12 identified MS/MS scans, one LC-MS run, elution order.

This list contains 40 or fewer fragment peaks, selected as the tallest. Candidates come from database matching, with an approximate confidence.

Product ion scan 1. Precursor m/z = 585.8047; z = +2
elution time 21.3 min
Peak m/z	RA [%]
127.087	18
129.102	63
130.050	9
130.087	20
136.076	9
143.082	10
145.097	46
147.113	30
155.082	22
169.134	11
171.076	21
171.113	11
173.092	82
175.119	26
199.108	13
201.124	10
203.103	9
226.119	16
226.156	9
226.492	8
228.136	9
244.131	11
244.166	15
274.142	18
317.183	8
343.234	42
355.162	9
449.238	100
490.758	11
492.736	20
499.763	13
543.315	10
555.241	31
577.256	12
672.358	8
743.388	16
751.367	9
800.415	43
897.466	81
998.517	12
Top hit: TATPGAEAEPVK
Match probability: 0.99
Fragment ions: 449.238 y9++ | 173.092 b2 | 897.466 y9 | 129.102 y1-H2O | 145.097 a2 | 800.415 y8 | 343.234 y3 | 555.241 internal-PGAEAE | 147.113 y1 | 155.082 b2-H2O | 130.087 y1-NH3 | 274.142 b3 | 226.119 internal-PGA | 743.388 y7 | 499.763 y10++ | 199.108 internal-TP | 998.517 y10 | 490.758 y10-H2O++ | 171.113 internal-TP-CO | 543.315 y5 | 355.162 internal-PGAE | 672.358 y6

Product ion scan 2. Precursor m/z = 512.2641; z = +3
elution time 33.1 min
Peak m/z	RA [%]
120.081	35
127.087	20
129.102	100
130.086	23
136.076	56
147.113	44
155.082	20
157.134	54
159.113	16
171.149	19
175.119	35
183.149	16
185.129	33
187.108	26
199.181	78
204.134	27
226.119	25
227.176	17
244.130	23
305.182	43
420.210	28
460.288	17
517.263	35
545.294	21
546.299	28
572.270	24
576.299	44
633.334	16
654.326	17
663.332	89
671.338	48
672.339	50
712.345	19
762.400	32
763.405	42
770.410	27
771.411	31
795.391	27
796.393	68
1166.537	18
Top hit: IAAIDEYNKPGSEK
Match probability: 0.90
Fragment ions: 129.102 y1-H2O | 136.076 immonium Y | 157.134 a2 | 147.113 y1 | 517.263 y5 | 185.129 b2 | 420.210 y4 | 130.086 y1-NH3 | 1166.537 y10

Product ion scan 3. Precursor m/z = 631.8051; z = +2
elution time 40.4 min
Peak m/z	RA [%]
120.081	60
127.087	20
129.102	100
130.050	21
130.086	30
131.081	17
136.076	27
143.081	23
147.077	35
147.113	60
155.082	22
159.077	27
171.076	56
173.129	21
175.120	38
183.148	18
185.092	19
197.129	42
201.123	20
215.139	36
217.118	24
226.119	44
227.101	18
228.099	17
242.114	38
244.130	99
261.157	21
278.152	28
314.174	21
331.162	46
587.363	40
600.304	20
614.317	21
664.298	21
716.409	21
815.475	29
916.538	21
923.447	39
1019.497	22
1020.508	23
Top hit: NPQGETIDFNK
Match probability: 0.90
Fragment ions: 129.102 y1-H2O | 244.130 y2-NH3 | 120.081 immonium F | 147.113 y1 | 923.447 y8 | 130.086 y1-NH3 | 261.157 y2

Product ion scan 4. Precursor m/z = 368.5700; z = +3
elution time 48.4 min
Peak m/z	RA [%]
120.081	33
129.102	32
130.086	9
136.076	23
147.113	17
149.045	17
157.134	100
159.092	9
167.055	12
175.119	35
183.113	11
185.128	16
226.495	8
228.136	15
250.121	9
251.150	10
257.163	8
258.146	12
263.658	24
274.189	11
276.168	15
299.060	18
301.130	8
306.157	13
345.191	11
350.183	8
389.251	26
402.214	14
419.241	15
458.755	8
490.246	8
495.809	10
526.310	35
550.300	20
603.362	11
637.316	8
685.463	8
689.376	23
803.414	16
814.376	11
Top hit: IPAHLLAIQK
Match probability: 0.90
Fragment ions: 129.102 y1-H2O | 147.113 y1 | 419.241 b4 | 258.146 y2-NH3 | 495.809 y9++ | 130.086 y1-NH3 | 685.463 y6 | 257.163 y2-H2O
Probable second peptide in the scan: AILNYHLTR, charge 3, m/z 367.55; its peaks: 175.119 y1 | 185.128 b2 | 276.168 y2 | 389.251 y3 | 526.310 y4 | 689.376 y5 | 803.414 y6

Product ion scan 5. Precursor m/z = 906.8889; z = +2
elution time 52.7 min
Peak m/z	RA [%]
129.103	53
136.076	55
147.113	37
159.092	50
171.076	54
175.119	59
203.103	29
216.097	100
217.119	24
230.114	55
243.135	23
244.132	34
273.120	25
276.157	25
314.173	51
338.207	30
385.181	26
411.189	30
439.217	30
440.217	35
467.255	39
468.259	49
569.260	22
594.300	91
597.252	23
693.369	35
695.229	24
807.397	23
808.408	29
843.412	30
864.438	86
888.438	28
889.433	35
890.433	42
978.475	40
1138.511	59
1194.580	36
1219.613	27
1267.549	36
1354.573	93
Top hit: NTGWSEC(cam)NGNVGSQFR
Match probability: 0.99
Fragment ions: 216.097 b2 | 1354.573 y12 | 594.300 y5 | 864.438 y8 | 1138.511 y10 | 175.119 y1 | 159.092 immonium W | 978.475 y9 | 1267.549 y11 | 693.369 y6 | 385.181 internal-NGNV | 273.120 b3

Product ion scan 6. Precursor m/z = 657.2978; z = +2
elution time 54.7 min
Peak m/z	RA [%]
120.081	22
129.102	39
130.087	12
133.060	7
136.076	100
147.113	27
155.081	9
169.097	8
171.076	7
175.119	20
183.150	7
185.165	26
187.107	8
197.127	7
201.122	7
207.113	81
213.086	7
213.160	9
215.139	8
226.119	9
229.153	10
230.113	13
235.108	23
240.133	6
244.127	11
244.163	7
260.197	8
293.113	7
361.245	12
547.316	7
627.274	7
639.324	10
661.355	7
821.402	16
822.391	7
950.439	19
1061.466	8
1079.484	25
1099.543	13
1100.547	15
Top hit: AYEEC(cam)NWTLK
Match probability: 0.99
Fragment ions: 136.076 immonium Y | 207.113 a2 | 129.102 y1-H2O | 147.113 y1 | 1079.484 y8 | 235.108 b2 | 950.439 y7 | 821.402 y6 | 361.245 y3 | 130.087 y1-NH3 | 215.139 internal-TL | 260.197 y2 | 1061.466 y8-H2O | 293.113 internal-YE | 197.127 internal-TL-H2O

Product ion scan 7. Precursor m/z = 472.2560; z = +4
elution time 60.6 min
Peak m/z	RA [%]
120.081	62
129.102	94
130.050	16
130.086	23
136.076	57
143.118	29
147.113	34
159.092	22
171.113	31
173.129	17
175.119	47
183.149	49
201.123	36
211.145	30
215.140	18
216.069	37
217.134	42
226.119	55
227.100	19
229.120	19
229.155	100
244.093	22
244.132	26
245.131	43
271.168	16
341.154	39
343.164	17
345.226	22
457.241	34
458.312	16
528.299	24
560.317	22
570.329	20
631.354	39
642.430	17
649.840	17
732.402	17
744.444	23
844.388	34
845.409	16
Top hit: KQEALEEADKLASQGLR
Match probability: 0.90
Fragment ions: 120.081 b2-H2O++ | 175.119 y1 | 631.354 y6 | 457.241 b4 | 744.444 y7 | 345.226 y3 | 560.317 y5 | 570.329 b5 | 229.120 b4++ | 649.840 y12-H2O++

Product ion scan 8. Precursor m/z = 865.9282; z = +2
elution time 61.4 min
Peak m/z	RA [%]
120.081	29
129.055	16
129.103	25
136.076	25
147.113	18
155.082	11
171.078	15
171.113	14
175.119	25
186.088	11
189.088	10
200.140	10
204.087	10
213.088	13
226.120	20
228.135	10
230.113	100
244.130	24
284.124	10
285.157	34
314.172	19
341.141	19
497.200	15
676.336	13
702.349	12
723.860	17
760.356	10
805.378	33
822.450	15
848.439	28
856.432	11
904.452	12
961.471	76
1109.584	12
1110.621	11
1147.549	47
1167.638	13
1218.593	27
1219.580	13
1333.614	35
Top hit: VANIDAWGVESAQNTR
Match probability: 0.99
Fragment ions: 961.471 y9 | 1147.549 y10 | 1333.614 y12 | 285.157 b3 | 805.378 y7 | 1218.593 y11 | 175.119 y1 | 723.860 y13++ | 171.113 b2 | 676.336 y6 | 904.452 y8

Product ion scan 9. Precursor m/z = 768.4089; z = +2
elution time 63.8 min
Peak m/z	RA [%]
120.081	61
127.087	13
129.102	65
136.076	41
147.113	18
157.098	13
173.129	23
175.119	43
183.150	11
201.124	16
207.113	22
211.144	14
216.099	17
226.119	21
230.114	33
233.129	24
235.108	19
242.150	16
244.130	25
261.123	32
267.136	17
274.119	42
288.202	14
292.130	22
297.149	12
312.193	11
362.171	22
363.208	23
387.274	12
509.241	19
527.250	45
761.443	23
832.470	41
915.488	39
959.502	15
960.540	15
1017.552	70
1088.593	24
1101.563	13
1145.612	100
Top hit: FSGVGAGQAC(cam)TIVLR
Match probability: 0.99
Fragment ions: 1145.612 y11 | 1017.552 y9 | 129.102 internal-GV-CO | 120.081 immonium F | 175.119 y1 | 274.119 b3-H2O | 832.470 y7 | 244.130 internal-SGV | 1088.593 y10 | 761.443 y6 | 207.113 a2 | 292.130 b3 | 226.119 internal-SGV-H2O | 235.108 b2 | 960.540 y8 | 288.202 y2 | 157.098 internal-GV | 387.274 y3

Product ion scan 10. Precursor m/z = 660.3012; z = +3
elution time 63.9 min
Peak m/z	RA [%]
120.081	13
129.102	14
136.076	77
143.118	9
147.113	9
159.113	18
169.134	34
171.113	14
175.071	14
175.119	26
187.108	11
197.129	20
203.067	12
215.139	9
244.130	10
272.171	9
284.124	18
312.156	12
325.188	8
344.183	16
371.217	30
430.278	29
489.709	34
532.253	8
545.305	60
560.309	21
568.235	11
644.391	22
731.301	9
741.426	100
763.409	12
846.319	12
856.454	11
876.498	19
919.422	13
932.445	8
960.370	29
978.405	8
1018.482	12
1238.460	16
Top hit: DSVEHYDNYDPVDLAAR
Match probability: 0.99
Fragment ions: 741.426 y7 | 136.076 immonium Y | 545.305 y5 | 169.134 internal-PV-CO | 371.217 y7++ | 430.278 y4 | 960.370 b8 | 175.119 y1 | 197.129 internal-PV | 159.113 internal-SV-CO | 284.124 b3-H2O | 1238.460 b10 | 175.071 a2 | 312.156 internal-DPV | 203.067 b2 | 568.235 b5 | 856.454 y8 | 187.108 internal-SV | 731.301 b6

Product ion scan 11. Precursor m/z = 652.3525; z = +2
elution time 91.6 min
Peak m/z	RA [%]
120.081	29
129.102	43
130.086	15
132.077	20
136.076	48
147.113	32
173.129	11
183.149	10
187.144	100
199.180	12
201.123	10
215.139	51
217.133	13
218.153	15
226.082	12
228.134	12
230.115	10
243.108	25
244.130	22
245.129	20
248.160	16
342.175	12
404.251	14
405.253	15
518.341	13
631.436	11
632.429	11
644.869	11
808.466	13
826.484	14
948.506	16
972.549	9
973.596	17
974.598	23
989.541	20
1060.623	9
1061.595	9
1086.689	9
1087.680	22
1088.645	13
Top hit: NQISIMDLIEK
Match probability: 0.90
Fragment ions: 129.102 y1-H2O | 147.113 y1 | 243.108 b2 | 948.506 y8 | 130.086 y1-NH3 | 226.082 b2-NH3 | 1061.595 y9

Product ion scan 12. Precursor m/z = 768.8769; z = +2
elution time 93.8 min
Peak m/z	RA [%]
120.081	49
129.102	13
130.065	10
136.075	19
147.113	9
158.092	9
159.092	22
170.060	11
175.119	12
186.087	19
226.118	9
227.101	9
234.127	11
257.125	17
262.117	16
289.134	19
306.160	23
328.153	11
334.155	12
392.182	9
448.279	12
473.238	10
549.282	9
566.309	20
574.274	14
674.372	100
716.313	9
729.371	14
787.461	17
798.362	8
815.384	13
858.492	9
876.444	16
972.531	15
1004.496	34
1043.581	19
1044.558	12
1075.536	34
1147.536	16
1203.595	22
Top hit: WFQAGAFYPFFR
Match probability: 0.99
Fragment ions: 120.081 immonium F | 1075.536 y9 | 1004.496 y8 | 306.160 a2 | 159.092 immonium W | 1203.595 y10 | 566.309 y4 | 136.075 immonium Y | 257.125 internal-QAG | 876.444 y6 | 729.371 y5 | 175.119 y1 | 334.155 b2 | 158.092 y1-NH3 | 549.282 y4-NH3

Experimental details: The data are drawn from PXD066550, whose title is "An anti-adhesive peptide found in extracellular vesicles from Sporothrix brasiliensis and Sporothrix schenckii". The material is from Sporothrix sp. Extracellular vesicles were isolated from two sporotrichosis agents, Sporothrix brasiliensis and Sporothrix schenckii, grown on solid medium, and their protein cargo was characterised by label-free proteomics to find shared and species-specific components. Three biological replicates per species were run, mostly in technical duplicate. Proteins were subjected to digestion with trypsin. Instrument: Orbitrap Exploris 480 (fragmentation by HCD).